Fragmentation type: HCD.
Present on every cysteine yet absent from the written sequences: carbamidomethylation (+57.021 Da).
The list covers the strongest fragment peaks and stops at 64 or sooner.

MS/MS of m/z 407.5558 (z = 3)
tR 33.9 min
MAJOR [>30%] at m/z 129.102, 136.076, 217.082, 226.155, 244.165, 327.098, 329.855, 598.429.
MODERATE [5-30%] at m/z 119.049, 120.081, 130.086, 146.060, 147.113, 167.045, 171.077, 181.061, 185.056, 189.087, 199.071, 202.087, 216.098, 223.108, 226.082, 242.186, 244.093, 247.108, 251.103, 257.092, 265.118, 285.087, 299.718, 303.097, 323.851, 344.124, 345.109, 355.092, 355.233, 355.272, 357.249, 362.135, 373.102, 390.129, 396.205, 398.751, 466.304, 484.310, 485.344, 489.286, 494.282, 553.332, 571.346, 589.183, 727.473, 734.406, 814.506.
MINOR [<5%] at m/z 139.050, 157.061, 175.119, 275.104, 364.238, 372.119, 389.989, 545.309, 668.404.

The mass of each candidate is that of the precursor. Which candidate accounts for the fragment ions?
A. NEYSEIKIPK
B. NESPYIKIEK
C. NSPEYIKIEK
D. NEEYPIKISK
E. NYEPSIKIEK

Choice A, NEYSEIKIPK. Ion matches (b and y): 11 for A, 3 for B, 1 for C, 3 for D and 2 for E.

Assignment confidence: 99%
Matched peaks: 147.11 -> y1; 244.17 -> y2; 357.25 -> y3; 485.34 -> y4; 598.43 -> y5; 299.72 -> y5²⁺; 727.47 -> y6; 364.24 -> y6²⁺; 814.51 -> y7; 489.29 -> y8²⁺; 244.09 -> b2; 129.10 -> y1-H2O; 130.09 -> y1-NH3; 226.16 -> y2-H2O; 355.23 -> y6-H2O²⁺; 398.75 -> y7-H2O²⁺; 226.08 -> b2-H2O; 390.13 -> b3-NH3; 216.10 -> a2; 189.09 -> int SE-CO; 199.07 -> int SE-H2O; 217.08 -> int SE; 223.11 -> int YS-CO; 242.19 -> int IK; 251.10 -> int YS; 355.27 -> int IKI; 484.31 -> int EIKI; 136.08 -> Y immonium